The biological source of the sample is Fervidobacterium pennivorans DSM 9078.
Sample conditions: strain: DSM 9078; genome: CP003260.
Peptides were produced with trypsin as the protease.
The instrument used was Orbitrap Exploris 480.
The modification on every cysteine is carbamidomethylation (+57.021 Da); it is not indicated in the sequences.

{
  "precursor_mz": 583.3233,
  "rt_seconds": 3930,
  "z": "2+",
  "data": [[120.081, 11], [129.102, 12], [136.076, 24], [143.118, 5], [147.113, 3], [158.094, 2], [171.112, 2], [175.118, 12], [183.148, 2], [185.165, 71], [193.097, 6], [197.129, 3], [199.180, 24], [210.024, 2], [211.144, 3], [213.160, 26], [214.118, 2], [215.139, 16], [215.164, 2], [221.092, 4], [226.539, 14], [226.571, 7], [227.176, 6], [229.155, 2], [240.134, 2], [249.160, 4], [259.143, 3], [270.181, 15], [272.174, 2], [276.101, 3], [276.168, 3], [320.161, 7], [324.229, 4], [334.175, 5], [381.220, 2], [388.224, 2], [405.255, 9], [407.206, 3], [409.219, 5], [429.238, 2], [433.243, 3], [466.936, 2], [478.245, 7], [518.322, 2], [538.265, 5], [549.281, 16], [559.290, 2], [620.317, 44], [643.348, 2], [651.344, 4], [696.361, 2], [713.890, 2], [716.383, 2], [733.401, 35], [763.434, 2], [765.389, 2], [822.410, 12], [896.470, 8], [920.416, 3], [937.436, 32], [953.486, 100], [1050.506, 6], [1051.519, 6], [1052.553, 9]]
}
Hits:
1. LVGYIAAAMTR, probability 99%
Modified residues: none
Error: -0.4 ppm
Intensity explained: 63%
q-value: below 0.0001
Protein match: ABC-type transport system, periplasmic component/surface lipoprotein (Ferpe_0004, H9U9H4)
Residues: 136-146
Taxon: Fervidobacterium pennivorans
Observed mass: 1164.632 Da
Order not fixed by the main ion series: none
Peak assignments:
mz,ion
136.08,immonium Y
158.09,y1-17
175.12,y1
185.17,a2
193.10,int(GY-28)
213.16,b2
214.12,int(AAA)
221.09,int(GY)
259.14,y2-17
270.18,b3
276.17,y2
320.16,int(VGY)
334.18,int(GYI)
407.21,y3
433.24,b4
478.25,y4
549.28,y5
620.32,y6
733.40,y7
896.47,y8
953.49,y9
1052.55,y10